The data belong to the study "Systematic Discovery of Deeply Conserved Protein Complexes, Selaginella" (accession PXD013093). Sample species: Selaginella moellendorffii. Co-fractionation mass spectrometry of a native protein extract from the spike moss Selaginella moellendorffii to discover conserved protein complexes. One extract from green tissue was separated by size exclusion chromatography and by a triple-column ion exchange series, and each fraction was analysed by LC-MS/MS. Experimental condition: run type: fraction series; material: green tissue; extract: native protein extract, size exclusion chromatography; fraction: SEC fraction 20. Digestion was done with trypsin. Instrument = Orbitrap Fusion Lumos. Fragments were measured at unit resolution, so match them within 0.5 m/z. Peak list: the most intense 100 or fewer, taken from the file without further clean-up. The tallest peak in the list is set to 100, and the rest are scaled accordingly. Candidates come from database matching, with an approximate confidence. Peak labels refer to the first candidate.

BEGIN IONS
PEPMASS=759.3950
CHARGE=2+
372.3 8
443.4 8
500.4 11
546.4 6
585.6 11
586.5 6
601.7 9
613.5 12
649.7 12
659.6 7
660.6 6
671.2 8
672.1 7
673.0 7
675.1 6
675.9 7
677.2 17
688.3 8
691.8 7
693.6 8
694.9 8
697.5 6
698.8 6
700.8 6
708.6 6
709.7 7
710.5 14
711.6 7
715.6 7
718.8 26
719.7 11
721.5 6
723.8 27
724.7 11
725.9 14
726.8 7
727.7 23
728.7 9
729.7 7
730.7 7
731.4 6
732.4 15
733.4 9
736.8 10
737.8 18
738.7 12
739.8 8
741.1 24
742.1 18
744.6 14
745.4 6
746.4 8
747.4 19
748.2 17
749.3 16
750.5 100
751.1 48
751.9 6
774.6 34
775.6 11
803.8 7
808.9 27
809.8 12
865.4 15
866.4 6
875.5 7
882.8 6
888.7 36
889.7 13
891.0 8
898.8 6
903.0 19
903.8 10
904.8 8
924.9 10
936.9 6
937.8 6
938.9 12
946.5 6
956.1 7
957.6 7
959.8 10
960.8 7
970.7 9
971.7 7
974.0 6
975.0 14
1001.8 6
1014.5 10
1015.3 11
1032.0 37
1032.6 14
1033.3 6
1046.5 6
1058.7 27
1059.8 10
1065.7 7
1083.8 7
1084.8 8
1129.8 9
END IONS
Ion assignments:
774.6: y(6)
888.7: y(7) +N
1058.7: y(9) +GL
1129.8: y(10) +A
744.6: b(7)
546.4: y(4)-H2O
372.3: b(3)-NH3
443.4: b(4)-NH3
500.4: b(5)-NH3
613.5: b(6)-NH3
750.5: precursor-H2O(2+)
745.4: b(7) M+1
775.6: y(6) M+1
889.7: y(7) M+1
1059.8: y(9) M+1
Likeliest peptide: QM[+15.9949]LAGLNPLM[+15.9949]IER
Assignment confidence: secure, 99%
Modified residues: oxidation on M2 and oxidation on M10; Elemental formula: C64H112N18O20S2; Calculated monoisotopic mass: 1516.7742 Da; Protein: Lipoxygenase (LOX7, D8R6V6); Species: Selaginella moellendorffii; Measured neutral mass: 1516.775 Da; Order not fixed by the main ion series: Q1-L3, G5-L6, P8-R13